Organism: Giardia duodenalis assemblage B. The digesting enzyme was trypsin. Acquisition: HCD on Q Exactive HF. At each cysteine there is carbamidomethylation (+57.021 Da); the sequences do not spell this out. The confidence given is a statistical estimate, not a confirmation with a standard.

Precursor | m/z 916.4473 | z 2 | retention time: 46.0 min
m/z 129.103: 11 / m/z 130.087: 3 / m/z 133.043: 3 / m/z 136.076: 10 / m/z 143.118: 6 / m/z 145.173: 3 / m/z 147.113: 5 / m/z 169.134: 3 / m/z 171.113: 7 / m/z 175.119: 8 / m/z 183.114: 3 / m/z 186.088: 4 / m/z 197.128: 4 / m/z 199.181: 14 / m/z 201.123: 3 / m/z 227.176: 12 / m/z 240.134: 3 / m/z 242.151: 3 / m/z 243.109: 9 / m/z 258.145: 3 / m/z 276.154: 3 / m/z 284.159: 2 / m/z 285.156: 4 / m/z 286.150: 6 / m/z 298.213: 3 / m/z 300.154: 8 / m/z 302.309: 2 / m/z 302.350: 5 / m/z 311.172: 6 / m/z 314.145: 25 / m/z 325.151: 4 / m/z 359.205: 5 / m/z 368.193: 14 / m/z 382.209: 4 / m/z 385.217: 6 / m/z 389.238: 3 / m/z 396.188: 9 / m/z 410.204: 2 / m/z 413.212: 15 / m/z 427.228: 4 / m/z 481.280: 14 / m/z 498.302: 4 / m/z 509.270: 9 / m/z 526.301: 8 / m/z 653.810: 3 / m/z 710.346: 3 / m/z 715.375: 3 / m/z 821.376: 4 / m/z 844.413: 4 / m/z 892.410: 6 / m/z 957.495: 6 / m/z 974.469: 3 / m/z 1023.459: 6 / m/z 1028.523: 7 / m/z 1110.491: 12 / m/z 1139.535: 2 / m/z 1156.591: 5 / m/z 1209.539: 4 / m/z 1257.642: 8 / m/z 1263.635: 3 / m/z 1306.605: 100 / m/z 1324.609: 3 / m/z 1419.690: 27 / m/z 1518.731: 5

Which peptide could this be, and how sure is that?
GANAVLPVSMACCLAAAR (confidence 99%)

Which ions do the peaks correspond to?
133.04 is Imm-C(cam), 143.12 is int. AV-28, 169.13 is int. PV-28, 171.11 is int. AV, 175.12 is y1, 186.09 is int. AN, 197.13 is int. PV, 243.11 is b3, 284.16 is int. PVS, 285.16 is int. NAV, 286.15 is a4, 314.15 is b4, 385.22 is a5, 396.19 is b5-17, 413.21 is b5, 498.30 is a6, 509.27 is b6-17, 526.30 is b6, 653.81 is y12^2, 710.35 is y13^2, 821.38 is y7, 892.41 is y8, 1023.46 is y9, 1110.49 is y10, 1209.54 is y11, 1306.61 is y12, 1419.69 is y13, 1518.73 is y14

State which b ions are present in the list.
b3, b4, b5 and b6.

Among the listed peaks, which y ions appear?
y1, y7, y8, y9, y10, y11, y12, y13 and y14.